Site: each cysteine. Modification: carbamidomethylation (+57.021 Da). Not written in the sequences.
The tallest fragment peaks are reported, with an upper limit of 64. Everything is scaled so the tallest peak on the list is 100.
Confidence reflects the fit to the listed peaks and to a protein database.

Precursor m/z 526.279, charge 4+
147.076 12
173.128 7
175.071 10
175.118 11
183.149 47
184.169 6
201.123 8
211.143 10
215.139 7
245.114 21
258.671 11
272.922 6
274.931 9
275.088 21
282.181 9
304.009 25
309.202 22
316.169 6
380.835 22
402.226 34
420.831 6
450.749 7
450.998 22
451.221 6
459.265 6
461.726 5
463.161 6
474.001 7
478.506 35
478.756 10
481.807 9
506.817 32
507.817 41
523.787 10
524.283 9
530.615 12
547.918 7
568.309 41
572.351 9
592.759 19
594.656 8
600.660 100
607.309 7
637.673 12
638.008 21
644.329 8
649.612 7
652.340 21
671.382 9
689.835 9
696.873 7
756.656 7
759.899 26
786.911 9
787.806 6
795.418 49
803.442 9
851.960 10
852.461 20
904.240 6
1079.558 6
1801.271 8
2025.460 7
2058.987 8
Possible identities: {"SSQPLASKQEKDGTEKRGR": 0.99}
Molecular formula: C85H148N30O32; Backbone bonds with an ion: 10 of 18; Protein: High mobility group protein HMG-I/HMG-Y (HMGA1, P17096); Residues: 8-26; Organism: Homo sapiens; Observed mass: 2101.087 Da; Residues whose order the peaks leave open: S7-K8, Q9-E10, K11-D12, G13-E15, K16-G18
Peak identities: 147.076 a2+; 175.071 b2+; 175.118 y1+; 258.671 y4++; 282.181 int. PLA; 402.226 y7++; 450.749 y16++++; 451.221 y8-NH3++; 523.787 y9++; 530.615 y14+++; 568.309 y15+++; 600.660 y16+++; 652.340 y11++; 759.899 y13++; 786.911 y14-NH3++; 795.418 y14++; 803.442 y7+; 851.960 y15++

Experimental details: This sample is of Homo sapiens origin. Experimental condition: strain: MDA-MB-231; material: conditioned medium (secretome); method: SILAC, Q Exactive. The protease used was trypsin. Which fragmentation method? HCD.